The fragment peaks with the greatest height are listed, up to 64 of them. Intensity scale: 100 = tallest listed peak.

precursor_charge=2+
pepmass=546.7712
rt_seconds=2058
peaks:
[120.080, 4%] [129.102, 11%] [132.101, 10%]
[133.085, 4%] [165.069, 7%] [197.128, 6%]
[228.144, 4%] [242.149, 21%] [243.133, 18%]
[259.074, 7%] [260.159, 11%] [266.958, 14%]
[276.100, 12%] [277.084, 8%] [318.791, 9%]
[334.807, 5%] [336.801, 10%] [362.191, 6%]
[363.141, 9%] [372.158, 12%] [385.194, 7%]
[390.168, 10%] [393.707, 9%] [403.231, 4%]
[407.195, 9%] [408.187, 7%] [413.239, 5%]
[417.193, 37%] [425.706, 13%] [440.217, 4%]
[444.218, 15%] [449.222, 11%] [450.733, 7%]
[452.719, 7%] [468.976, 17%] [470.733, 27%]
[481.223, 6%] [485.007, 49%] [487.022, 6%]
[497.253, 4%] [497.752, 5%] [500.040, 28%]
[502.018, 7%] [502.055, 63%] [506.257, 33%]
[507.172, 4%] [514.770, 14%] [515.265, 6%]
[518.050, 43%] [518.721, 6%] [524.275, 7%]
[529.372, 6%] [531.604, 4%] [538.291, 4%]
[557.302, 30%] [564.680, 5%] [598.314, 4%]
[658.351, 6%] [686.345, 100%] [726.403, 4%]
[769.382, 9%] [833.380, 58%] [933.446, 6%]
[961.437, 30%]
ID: ARTDLEM(ox)QI - very strong
Mods: oxidation on M7
Molecular formula: C44H77N13O17S
Theoretical neutral mass: 1091.5281 Da
Intensity explained: 43%
Backbone bonds with an ion: 6 of 8
Assigned peaks: y1 (132.101), b2 (228.144), y2-H2O (242.149), y2-NH3 (243.133), y2 (260.159), y3-NH3 (390.168), y3 (407.195), b7-H2O²⁺ (408.187), b7²⁺ (417.193), b4 (444.218), b8²⁺ (481.223), precursor-CH4SO²⁺ (514.770), b5 (557.302), a6 (658.351), b6 (686.345), b7-CH4SO (769.382), b7 (833.380), a8 (933.446), b8 (961.437)

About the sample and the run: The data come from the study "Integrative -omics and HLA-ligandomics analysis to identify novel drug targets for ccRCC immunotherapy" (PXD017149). The biological material was derived from Homo sapiens. Proteolytic digestion was not part of the sample preparation. Tandem mass spectra were obtained on LTQ Orbitrap by means of HCD fragmentation.